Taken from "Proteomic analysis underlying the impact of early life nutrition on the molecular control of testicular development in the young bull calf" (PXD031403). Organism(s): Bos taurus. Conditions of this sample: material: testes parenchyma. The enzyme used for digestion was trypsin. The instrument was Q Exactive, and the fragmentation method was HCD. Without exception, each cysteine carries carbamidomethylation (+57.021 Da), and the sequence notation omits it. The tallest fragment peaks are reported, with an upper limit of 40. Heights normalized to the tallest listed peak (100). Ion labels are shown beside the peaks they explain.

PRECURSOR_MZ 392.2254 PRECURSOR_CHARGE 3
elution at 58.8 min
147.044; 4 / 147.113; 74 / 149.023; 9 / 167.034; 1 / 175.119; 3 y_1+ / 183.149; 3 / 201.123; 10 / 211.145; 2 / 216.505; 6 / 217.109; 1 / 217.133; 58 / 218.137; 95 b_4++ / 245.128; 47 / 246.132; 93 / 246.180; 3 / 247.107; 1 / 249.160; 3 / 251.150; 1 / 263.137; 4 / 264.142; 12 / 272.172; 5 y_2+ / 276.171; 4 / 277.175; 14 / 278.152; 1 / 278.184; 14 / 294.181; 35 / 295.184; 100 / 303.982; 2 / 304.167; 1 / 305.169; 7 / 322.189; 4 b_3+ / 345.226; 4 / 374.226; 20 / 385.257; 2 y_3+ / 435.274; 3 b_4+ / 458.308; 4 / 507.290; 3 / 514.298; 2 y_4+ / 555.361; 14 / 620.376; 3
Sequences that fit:
  ALHIPEQ(deam)LPR: probable, 95%
Mods: deamidation on Q7
Molecular formula: C53H87N15O15
Monoisotopic mass: 1173.6506 Da
Mass error: +3.2 ppm
Matched intensity: 17%
Cleavages seen: 6 of 9
Observed mass: 1173.654 Da